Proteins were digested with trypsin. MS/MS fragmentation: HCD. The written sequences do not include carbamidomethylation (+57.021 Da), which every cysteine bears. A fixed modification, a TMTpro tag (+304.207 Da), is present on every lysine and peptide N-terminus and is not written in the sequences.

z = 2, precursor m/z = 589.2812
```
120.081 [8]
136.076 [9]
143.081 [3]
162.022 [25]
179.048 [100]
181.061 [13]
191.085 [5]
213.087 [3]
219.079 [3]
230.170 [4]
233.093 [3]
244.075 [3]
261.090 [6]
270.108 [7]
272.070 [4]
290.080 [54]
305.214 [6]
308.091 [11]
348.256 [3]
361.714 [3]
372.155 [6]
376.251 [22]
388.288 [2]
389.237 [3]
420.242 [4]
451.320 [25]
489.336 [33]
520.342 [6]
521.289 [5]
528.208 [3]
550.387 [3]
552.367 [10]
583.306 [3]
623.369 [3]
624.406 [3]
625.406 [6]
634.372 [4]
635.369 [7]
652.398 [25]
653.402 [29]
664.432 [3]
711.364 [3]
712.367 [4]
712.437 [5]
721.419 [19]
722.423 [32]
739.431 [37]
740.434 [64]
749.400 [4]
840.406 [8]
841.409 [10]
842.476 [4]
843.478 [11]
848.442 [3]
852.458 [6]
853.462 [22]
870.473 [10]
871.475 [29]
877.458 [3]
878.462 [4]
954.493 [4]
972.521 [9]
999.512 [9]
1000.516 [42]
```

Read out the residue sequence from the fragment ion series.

Precursor neutral mass is 1176.548 Da (m/z 589.2812, charge state 2+).

b series read N-terminus first; origin at a proton (1.007):
b1 376.251: +375.244 = A with the terminal +304.21
b2 489.336: +113.085 = L/I
b3 652.398: +163.062 = Y
b4 739.431: +87.033 = S
b5 870.473: +131.042 = M
b6 999.512: +129.039 = E
Remaining mass between the last b ion and MH+ - H2O: 160.03 = C(+57.02)

The matched sequence, ALYSMEC, has a theoretical mass of 1176.548 Da. Telling L from I takes more than these masses.

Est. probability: 99%
Fragment matches:
y1 179.048
y2-H2O 290.080
b4 739.431
b2 489.336
b3 652.398
b1 376.251
b4-H2O 721.419
y2 308.091
b5 870.473
imm Y 136.076
b6 999.512
b5-H2O 852.458
whole tag 305.214
int ME 261.090
int SM-CO 191.085
a5 842.476
a1 348.256
int ME-CO 233.093
a3 624.406
int SM 219.079